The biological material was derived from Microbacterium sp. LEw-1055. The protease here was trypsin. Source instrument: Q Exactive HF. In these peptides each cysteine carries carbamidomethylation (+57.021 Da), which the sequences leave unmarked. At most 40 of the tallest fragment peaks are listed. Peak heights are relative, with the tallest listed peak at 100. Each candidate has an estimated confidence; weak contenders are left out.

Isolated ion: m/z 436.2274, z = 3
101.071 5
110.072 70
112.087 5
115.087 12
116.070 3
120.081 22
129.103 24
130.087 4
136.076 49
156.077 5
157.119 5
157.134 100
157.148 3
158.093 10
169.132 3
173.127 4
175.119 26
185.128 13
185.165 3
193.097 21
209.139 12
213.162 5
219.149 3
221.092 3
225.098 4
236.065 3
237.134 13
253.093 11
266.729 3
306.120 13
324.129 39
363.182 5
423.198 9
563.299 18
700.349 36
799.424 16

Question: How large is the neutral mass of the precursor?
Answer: 1305.660 Da = 3 × (m/z − 1.00728).

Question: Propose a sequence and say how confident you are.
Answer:
* AIADHVHSLGMR (confidence 99%)

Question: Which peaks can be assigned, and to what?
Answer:
- H immonium, 110.07
- R-NH3 immonium, 112.09
- a2, 157.13
- y1-NH3, 158.09
- y1, 175.12
- b2, 185.13
- HV-CO internal, 209.14
- HS internal, 225.10
- HV internal, 237.13
- DH internal, 253.09
- ADH internal, 324.13
- y3, 363.18
- ADHV internal, 423.20
- y5, 563.30
- y6, 700.35
- y7, 799.42

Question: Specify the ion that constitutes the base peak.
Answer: m/z 157.134 is identified as a2, representing the first 2 residues (AI), charge 1+, minus CO.

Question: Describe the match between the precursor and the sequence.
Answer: Calc. m/z 436.2277, error -0.6 ppm.

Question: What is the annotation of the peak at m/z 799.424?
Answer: What appears at m/z 799.424 is y7, namely the last 7 residues (VHSLGMR), charge 1+.